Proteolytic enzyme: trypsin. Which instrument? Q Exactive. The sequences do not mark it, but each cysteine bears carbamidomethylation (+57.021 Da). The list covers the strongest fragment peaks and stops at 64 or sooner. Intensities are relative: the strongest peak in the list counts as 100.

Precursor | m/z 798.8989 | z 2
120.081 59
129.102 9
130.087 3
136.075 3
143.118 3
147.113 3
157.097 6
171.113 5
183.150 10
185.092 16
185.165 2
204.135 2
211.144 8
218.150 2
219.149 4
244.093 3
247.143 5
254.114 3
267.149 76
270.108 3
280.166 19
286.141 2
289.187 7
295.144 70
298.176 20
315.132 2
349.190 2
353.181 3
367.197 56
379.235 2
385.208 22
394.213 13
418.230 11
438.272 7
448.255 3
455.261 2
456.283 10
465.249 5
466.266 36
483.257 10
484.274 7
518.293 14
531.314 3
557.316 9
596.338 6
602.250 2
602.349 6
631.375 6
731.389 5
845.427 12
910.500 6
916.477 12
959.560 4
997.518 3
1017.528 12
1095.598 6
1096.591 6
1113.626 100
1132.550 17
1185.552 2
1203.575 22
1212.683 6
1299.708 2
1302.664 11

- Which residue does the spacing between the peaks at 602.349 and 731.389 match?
  Gap 129.040: glutamate (E), residue mass 129.043.

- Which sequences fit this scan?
  FFVADTANEALEAAK - 99%

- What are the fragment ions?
  267.149 is a2, 295.144 is b2, 120.081 is immonium F, 1203.575 is y12, 1132.550 is y11, 394.213 is b3, 1017.528 is y10, 845.427 is y8, 916.477 is y9, 418.230 is y4, 1302.664 is y13, 129.102 is y1-H2O, 289.187 is y3, 602.349 is y6, 731.389 is y7, 465.249 is b4, 171.113 is int. VA, 247.143 is int. FV, 219.149 is int. FV-CO, 531.314 is y5, 147.113 is y1, 130.087 is y1-NH3, 143.118 is int. VA-CO, 244.093 is int. NE, 286.141 is int. VAD, 315.132 is int. ANE, 218.150 is y2
Likely also present: SPISVPGGSALISNLGK, charge 2, m/z 798.95; its peaks: 185.092 is b2, 204.135 is y2, 298.176 is b3, 385.208 is b4, 484.274 is b5, 518.293 is y5, 631.375 is y6, 1113.626 is y12